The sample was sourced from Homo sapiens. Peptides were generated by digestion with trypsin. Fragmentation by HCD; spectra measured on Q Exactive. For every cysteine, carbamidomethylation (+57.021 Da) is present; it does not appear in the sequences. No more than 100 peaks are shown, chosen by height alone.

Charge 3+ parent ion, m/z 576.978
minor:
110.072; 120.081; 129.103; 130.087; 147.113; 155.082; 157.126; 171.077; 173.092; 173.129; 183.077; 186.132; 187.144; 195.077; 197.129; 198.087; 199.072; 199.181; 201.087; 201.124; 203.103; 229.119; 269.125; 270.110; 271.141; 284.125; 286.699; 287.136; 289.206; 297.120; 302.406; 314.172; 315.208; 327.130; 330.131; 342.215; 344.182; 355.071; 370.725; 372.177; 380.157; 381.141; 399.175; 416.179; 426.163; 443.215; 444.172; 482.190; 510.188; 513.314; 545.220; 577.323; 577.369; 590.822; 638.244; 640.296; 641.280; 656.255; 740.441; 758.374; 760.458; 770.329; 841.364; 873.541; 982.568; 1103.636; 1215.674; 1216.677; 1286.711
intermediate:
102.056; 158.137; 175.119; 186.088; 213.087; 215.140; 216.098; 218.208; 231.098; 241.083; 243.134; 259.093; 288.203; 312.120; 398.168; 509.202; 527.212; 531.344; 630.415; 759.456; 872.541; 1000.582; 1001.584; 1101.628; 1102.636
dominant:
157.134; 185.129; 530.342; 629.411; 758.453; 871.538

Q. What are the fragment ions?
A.
mz,ion
157.134,a2
185.129,b2
758.453,y5
871.538,y6
629.411,y4
530.342,y3
102.056,immonium E
288.203,y2
175.119,y1
872.541,y6 isotope
759.456,y5 isotope
1000.582,y7
231.098,TE internal
215.140,LE-CO internal
259.093,EE internal
630.415,y4 isotope
216.098,NT internal
243.134,LE internal
158.137,a2 isotope
241.083,EE-H2O internal
1101.628,y8
186.088,AN internal
213.087,TE-H2O internal
1001.584,y7 isotope
531.344,y3 isotope
312.120,EEA-H2O internal
1102.636,y8 isotope
201.124,EV-CO internal
342.215,VK[+114.0429] internal
314.172,b3
269.125,ANT-H2O internal
287.136,ANT internal
186.132,b2 isotope
330.131,EEA internal
370.725,y5-H2O++
201.087,EA internal
1286.711,y10
183.077,EA-H2O internal
740.441,y5-H2O
760.458,y5 2nd isotope
982.568,y7-H2O
289.206,y2 isotope
873.541,y6 2nd isotope
1215.674,y9
229.119,EV internal
443.215,b4
841.364,b8-NH3
315.208,y4++
203.103,TE-CO internal
198.087,NT-H2O internal
344.182,TEL internal
1216.677,y9 isotope
513.314,y3-NH3
372.177,LEE internal
444.172,EEAN internal
416.179,EANT internal
1103.636,y8 2nd isotope
173.092,EA-CO internal

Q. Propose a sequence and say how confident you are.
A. ALEEANTELEVK[+114.0429]IR (0.99)